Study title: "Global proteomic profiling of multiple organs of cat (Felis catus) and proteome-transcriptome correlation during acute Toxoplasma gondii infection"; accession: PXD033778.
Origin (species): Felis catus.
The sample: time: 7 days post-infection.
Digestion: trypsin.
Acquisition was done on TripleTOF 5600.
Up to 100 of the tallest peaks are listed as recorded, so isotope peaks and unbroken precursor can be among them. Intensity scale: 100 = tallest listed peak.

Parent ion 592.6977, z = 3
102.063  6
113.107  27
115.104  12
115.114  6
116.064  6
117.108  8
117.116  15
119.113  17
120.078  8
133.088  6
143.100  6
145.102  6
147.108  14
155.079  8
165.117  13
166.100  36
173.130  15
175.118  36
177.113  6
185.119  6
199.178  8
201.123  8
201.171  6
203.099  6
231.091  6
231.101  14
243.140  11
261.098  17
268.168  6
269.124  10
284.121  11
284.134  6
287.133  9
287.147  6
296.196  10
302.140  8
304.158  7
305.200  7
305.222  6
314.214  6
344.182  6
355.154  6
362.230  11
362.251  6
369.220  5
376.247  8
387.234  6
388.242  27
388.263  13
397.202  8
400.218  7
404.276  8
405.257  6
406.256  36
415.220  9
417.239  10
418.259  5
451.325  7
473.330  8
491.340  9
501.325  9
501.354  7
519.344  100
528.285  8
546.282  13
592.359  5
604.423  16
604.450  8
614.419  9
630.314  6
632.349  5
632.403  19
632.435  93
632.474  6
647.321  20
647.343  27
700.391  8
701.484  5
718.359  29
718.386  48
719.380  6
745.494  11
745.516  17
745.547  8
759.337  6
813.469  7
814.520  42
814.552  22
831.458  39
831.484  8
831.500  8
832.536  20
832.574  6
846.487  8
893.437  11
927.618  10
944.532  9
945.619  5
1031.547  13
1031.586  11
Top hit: (itraq8)-TLLLSLLATEIER (near certain, 99%)
Elemental formula: C73[13C]7H142N19[15N]O24; Intensity explained: 52%; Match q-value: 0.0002; Source protein: 1-phosphatidylinositol 4-kinase (PI4KA, A0ABI8ADM1); Residues: 1516-1528; Species: Felis catus
Ion assignments: 113.107: reporter ion, 115.104: reporter ion, 115.114: reporter ion, 117.108: reporter ion, 117.116: reporter ion, 119.113: reporter ion, 175.118: y1+, 201.123: LS internal, 287.133: y2-NH3+, 304.158: y2+, 344.182: TEI internal, 400.218: y3-NH3+, 406.256: b1+, 417.239: y3+, 491.340: a2+, 501.325: b2-H2O+, 519.344: b2+, 528.285: y4-H2O+, 546.282: y4+, 604.423: a3+, 614.419: b3-H2O+, 630.314: y5-NH3+, 632.435: b3+, 647.343: y5+, 718.386: y6+, 745.516: b4+, 814.520: b5-H2O+, 831.458: y7+, 832.536: b5+, 927.618: b6-H2O+, 944.532: y8+, 945.619: b6+, 1031.586: y9+